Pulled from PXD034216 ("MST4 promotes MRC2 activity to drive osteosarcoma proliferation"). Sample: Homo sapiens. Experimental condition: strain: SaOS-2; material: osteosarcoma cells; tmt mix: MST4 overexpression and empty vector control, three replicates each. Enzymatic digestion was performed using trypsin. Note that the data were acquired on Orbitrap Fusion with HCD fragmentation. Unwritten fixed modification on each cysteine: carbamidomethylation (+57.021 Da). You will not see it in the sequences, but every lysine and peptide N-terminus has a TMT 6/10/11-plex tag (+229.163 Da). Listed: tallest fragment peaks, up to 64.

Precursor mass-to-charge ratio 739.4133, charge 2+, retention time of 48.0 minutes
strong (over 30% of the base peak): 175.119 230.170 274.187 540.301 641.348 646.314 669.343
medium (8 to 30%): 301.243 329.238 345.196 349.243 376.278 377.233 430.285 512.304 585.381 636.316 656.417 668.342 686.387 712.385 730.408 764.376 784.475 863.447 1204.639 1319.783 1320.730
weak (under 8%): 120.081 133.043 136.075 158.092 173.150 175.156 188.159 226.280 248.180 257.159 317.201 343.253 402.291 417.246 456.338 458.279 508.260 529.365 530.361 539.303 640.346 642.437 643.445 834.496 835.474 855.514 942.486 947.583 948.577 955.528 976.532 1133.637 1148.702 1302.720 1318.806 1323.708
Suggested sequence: DYQQVLLDVR
Probability correct: 0.99
Other contenders: n/a
Modifications: only the fixed ones; Calculated monoisotopic mass: 1476.8139 Da; Share of listed intensity explained: 35%; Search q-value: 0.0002; From protein: TBC1 domain family member 20 (TBC1D20, Q96BZ9); Position in protein: 95-104; Protein's organism: Homo sapiens; Stretches of unproven order: L7-D8
Identified fragments: 136.08 = immonium Y, 158.09 = y1-NH3, 175.12 = y1, 230.17 = cleaved tag, 257.16 = y2-NH3, 274.19 = y2, 317.20 = a1, 345.20 = b1, 508.26 = b2, 636.32 = b3, 730.41 = prec-H2O(2+), 764.38 = b4, 863.45 = b5, 976.53 = b6, 1133.64 = y9, 1204.64 = b8